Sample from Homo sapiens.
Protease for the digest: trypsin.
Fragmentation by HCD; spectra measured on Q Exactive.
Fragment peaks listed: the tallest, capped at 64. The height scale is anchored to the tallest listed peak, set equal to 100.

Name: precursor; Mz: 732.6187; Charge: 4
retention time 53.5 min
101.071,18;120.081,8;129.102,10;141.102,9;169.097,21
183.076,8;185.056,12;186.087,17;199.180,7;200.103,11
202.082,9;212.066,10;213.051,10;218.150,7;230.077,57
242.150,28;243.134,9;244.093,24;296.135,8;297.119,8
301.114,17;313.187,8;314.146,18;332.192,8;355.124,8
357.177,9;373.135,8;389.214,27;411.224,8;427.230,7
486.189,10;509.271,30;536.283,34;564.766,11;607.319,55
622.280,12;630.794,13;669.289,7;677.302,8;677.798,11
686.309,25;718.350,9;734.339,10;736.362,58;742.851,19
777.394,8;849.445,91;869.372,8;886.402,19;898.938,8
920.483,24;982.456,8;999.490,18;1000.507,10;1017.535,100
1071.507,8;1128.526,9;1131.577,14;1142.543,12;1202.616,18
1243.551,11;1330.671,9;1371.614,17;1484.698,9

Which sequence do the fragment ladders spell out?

Precursor: m/z 732.6187; charge: 4+; neutral mass: 2926.446 Da.

y series | from C-terminus | start H2O + H+ (19.018):
y2 218.150: +199.132 = a gap that could be A + K
y3 332.192: +114.042 = N
y4 389.214: +57.022 = G
y5 536.283: +147.069 = F
y6 607.319: +71.036 = A
y7 736.362: +129.043 = E
y8 849.445: +113.083 = L/I
y9 920.483: +71.038 = A
y10 1017.535: +97.052 = P
y11 1131.577: +114.042 = N
y12 1202.616: +71.039 = A
y13 1330.671: +128.055 = Q
MH+ exceeds the last y ion by 1596.78, corresponding to unidentified residues

For the b series, read from the N-terminus and start from a proton (1.007):
b2 230.077: +229.070 = a gap that could be D + N
b3 301.114: +71.037 = A
b5 486.189: +185.075 = a gap that could be A + N, or G + Q
b 886.402: +400.213 = unidentified residues
b 999.490: +113.088 = L/I
b 1128.526: +129.036 = E
b 1243.551: +115.025 = D
b 1371.614: +128.063 = Q
b 1484.698: +113.084 = L/I

The complement of y 1330.671 lies 113.09 from b 1484.698: L/I

From these steps alone: (229.070 Da)A(185.075 Da)(400.213 Da)LEDQLLQANPALEAFGN(199.132 Da). Each L may be isoleucine.

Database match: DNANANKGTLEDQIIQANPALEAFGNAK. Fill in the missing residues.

Gap 229.070 -> DN (229.070)
Gap 185.075 -> NA (185.080)
Gap 400.213 -> NKGT (400.207)
Gap 199.132 -> AK (199.132)
The peptide's calculated mass is 2926.442 Da.

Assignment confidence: 99%
Peak annotations: 101.071 = Imm-Q, 120.081 = Imm-F, 129.102 = y1-H2O, 141.102 = int. PA-CO, 169.097 = int. PA, 186.087 = int. NA, 200.103 = int. QA, 202.082 = a2, 212.066 = b2-H2O, 213.051 = b2-NH3, 218.150 = y2, 230.077 = b2, 242.150 = int. QI, 243.134 = int. LE, 244.093 = int. DQ, 301.114 = b3, 313.187 = int. IQA, 314.146 = int. QAN, 332.192 = y3, 355.124 = int. EDQ-H2O, 357.177 = int. DQI, 373.135 = int. EDQ, 389.214 = y4, 411.224 = int. PALE, 427.230 = int. IQAN, 486.189 = b5, 509.271 = y10²⁺, 536.283 = y5, 564.766 = b11²⁺, 607.319 = y6, 622.280 = b12²⁺, 677.302 = b13-H2O²⁺, 677.798 = b13-NH3²⁺, 686.309 = b13²⁺, 718.350 = y7-H2O, 734.339 = b14-NH3²⁺, 736.362 = y7, 742.851 = b14²⁺, 849.445 = y8, 869.372 = b9-NH3, 886.402 = b9, 898.938 = b17²⁺, 920.483 = y9, 982.456 = b10-NH3, 999.490 = b10, 1000.507 = y10-NH3, 1017.535 = y10, 1128.526 = b11, 1131.577 = y11, 1202.616 = y12, 1243.551 = b12, 1330.671 = y13, 1371.614 = b13, 1484.698 = b14